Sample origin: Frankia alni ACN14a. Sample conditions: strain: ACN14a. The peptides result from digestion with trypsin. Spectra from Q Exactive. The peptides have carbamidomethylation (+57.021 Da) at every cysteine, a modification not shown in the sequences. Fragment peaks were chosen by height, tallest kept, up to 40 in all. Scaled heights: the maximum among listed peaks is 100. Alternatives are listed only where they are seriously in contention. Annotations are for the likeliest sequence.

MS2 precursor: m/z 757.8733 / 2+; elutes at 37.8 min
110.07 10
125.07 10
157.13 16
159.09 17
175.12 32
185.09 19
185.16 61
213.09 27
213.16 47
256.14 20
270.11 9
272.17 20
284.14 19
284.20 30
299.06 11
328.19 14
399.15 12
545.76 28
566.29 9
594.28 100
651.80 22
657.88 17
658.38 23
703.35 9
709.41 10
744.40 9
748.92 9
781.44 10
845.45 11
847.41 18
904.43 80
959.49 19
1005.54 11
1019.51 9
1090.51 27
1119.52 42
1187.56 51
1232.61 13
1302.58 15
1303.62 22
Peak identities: 175.12: y1, 566.29: y4, 703.35: y5, 847.41: y7, 904.43: y8, 1090.51: y9, 545.76: y9^2, 1187.56: y10, 594.28: y10^2, 1302.58: y11, 651.80: y11^2, 213.16: b2, 328.19: b3, 185.16: a2, 185.09: internal DP-CO, 213.09: internal DP, 256.14: internal PW-CO, 284.14: internal PW, 110.07: immonium H, 159.09: immonium W
Proposed sequence: VIDPWGGSHYVER (near certain)
PTMs: none | Elemental formula: C69H99N19O20 | Theoretical neutral mass: 1513.7314 Da | Error: +0.4 ppm | Neutral mass: 1513.732 Da | Stretches of unproven order: V1-I2, G7-S8, Y10-E12
Probably co-isolated: VLAICNTNGSTIPR/2 at m/z 758.41, with 272.17: y2, 284.20: b3, 744.40: y7, 845.45: y8, 959.49: y9, 1119.52: y10, 1232.61: y11